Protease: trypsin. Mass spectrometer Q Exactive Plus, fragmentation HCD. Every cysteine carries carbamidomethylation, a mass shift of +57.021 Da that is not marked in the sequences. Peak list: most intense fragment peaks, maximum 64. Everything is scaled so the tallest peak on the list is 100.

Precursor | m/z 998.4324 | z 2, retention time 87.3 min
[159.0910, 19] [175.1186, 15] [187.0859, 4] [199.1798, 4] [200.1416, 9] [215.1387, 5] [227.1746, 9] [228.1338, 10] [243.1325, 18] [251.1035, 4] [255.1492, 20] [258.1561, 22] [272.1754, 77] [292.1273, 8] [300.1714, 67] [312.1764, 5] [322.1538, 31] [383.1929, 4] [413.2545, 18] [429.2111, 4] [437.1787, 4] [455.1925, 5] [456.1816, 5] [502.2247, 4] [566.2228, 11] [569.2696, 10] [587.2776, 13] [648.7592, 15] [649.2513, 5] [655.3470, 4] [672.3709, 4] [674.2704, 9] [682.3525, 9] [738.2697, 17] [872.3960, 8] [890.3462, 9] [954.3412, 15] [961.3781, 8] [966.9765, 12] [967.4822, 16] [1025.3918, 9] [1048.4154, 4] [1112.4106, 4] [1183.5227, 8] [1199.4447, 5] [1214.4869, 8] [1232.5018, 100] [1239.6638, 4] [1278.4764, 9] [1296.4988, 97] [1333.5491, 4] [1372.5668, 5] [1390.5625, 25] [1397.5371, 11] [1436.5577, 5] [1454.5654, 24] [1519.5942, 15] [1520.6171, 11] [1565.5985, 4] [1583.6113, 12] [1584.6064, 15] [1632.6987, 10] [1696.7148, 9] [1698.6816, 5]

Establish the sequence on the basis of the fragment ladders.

The neutral mass is 1994.850 Da for the 2+ precursor at m/z 998.4324.

y fragments, read from the C-terminus, starting with one water and one proton (19.018):
y1 175.1186: +156.1008 = R
y2 322.1538: +147.0352 = M(+15.99)
y3 437.1787: +115.0249 = D
y4 566.2228: +129.0441 = E
y6 738.2697: +172.0469 = possibly D + G
y8 954.3412: +216.0715 = possibly D + T, or E + S
y9 1025.3918: +71.0506 = A
y10 1112.4106: +87.0188 = S
y11 1199.4447: +87.0341 = S
y12 1296.4988: +97.0541 = P
y13 1397.5371: +101.0383 = T
y14 1454.5654: +57.0283 = G
y15 1583.6113: +129.0459 = E
Remaining mass between the last y ion and MH+: 412.25 = an unresolved gap

Series: b; read from: N-terminus; start: a proton (1.007):
b2 300.1714: +299.1641 = possibly L/I + W
b3 413.2545: +113.0831 = L/I

What the steps support is (299.1641 Da)LEGTPSSA(216.0715 Da)(172.0469 Da)EDM(ox)R; they leave the rest open. Each L may be isoleucine.

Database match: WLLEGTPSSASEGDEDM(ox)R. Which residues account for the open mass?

299.1641 Da is WL, whose residues add up to 299.163.
216.0715 Da is SE, whose residues add up to 216.075.
172.0469 Da is GD, whose residues add up to 172.048.
The whole peptide comes to 1994.853 Da, against 1994.850 measured.

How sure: 99%
Peak assignments: 1232.5018 [y12-CH4SO] | 1296.4988 [y12] | 272.1754 [a2] | 300.1714 [b2] | 322.1538 [y2] | 1390.5625 [y14-CH4SO] | 1454.5654 [y14] | 258.1561 [y2-CH4SO] | 159.0910 [imm W] | 243.1325 [internal LE] | 413.2545 [b3] | 738.2697 [y6] | 954.3412 [y8] | 1584.6064 [y15 M+1] | 648.7592 [y12 2+] | 175.1186 [y1] | 1583.6113 [y15] | 1397.5371 [y13] | 566.2228 [y4] | 1632.6987 [y16-CH4SO] | 890.3462 [y8-CH4SO] | 1025.3918 [y9] | 227.1746 [internal LL] | 682.3525 [b6-H2O] | 1278.4764 [y12-H2O] | 674.2704 [y6-CH4SO] | 961.3781 [y9-CH4SO] | 1436.5577 [y14-H2O] | 1199.4447 [y11] | 215.1387 [internal LE-CO] | 1565.5985 [y15-H2O] | 1048.4154 [y10-CH4SO] | 1112.4106 [y10] | 437.1787 [y3] | 1333.5491 [y13-CH4SO] | 199.1798 [internal LL-CO] | 502.2247 [y4-CH4SO]